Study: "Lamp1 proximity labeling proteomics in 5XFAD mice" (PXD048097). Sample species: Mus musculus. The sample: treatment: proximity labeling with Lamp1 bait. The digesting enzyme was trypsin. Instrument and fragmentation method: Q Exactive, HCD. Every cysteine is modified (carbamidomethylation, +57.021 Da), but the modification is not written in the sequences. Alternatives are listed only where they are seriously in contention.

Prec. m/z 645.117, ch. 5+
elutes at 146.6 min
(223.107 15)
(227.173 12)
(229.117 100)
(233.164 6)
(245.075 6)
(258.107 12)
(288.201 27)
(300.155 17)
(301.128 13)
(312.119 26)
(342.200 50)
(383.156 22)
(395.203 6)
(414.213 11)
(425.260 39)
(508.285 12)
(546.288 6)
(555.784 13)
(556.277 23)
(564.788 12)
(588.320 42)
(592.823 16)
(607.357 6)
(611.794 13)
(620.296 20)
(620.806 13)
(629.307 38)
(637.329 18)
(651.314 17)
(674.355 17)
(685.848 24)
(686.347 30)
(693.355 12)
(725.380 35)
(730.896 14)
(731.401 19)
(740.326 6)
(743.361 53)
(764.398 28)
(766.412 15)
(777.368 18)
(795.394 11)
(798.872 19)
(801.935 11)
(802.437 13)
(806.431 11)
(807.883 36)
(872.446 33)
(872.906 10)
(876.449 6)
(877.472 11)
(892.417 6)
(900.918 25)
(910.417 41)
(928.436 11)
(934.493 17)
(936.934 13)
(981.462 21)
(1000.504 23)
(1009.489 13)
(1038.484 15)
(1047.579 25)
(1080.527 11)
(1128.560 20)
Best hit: DILVGLSHLESADAGEEDLEQQFHYHLR (99%)
Modifications: none
Share of listed intensity explained: 57%
Bonds covered: 14 of 27
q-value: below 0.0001
Organism: Mus musculus
Precursor neutral mass: 3220.549 Da
Order not shown by the fragments: D1-I2, V4-A14, G15-E16, L27-R28
Peak assignments:
(223.107 15) [?]
(227.173 12) [internal IL]
(229.117 100) [b2]
(233.164 6) [?]
(245.075 6) [internal ED]
(258.107 12) [internal EQ]
(288.201 27) [y2]
(300.155 17) [?]
(301.128 13) [internal HY]
(312.119 26) [?]
(342.200 50) [b3]
(383.156 22) [?]
(395.203 6) [internal GLSH]
(414.213 11) [internal YHL]
(425.260 39) [y3]
(508.285 12) [?]
(546.288 6) [?]
(555.784 13) [?]
(556.277 23) [y8-17^2]
(564.788 12) [y8^2]
(588.320 42) [y4]
(592.823 16) [?]
(607.357 6) [?]
(611.794 13) [?]
(620.296 20) [y9-18^2]
(620.806 13) [?]
(629.307 38) [y9^2]
(637.329 18) [?]
(651.314 17) [?]
(674.355 17) [?]
(685.848 24) [y10^2]
(686.347 30) [y10^2 13C]
(693.355 12) [?]
(725.380 35) [y5]
(730.896 14) [?]
(731.401 19) [?]
(740.326 6) [?]
(743.361 53) [y11^2]
(764.398 28) [?]
(766.412 15) [?]
(777.368 18) [?]
(795.394 11) [b16-18^2]
(798.872 19) [y12-18^2]
(801.935 11) [?]
(802.437 13) [?]
(806.431 11) [?]
(807.883 36) [y12^2]
(872.446 33) [y6]
(872.906 10) [?]
(876.449 6) [?]
(877.472 11) [?]
(892.417 6) [?]
(900.918 25) [y14^2]
(910.417 41) [?]
(928.436 11) [?]
(934.493 17) [?]
(936.934 13) [?]
(981.462 21) [?]
(1000.504 23) [y7]
(1009.489 13) [?]
(1038.484 15) [b20-18^2]
(1047.579 25) [?]
(1080.527 11) [?]
(1128.560 20) [y8]
Probably mixed in: EAEAAIYHLQLFEELR, 3+, precursor 644.67. Ions: y4 546.29, y5 693.36, y6 806.43, y7 934.49, y8 1047.58